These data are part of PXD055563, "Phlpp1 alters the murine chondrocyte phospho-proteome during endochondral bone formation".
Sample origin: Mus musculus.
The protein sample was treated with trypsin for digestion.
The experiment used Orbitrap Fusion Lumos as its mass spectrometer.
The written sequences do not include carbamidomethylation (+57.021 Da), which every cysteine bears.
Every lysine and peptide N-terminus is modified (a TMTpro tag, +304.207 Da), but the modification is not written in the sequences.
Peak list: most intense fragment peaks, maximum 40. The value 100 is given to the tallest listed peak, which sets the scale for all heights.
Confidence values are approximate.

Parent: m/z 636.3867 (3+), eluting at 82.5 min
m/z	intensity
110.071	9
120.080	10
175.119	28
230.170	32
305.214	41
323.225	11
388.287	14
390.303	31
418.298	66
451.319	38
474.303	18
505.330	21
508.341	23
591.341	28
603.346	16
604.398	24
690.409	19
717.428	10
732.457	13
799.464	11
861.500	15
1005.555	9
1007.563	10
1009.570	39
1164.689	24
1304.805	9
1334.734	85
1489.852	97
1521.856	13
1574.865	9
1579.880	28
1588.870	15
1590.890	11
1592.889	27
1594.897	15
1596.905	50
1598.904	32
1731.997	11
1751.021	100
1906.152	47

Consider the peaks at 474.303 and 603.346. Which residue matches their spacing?
The gap amounts to 129.043; the matching residue is glutamate (E) at residue mass 129.043.

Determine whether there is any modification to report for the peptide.
None to report.

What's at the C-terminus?
Arginine (R).

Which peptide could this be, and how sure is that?
LPIDKEEVSLR - 99%

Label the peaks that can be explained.
1489.852: y10 | 418.298: b1 | 305.214: whole tag | 390.303: a1 | 175.119: y1 | 1164.689: y7 | 474.303: y4 | 603.346: y5 | 717.428: b7 2+ | 1304.805: b6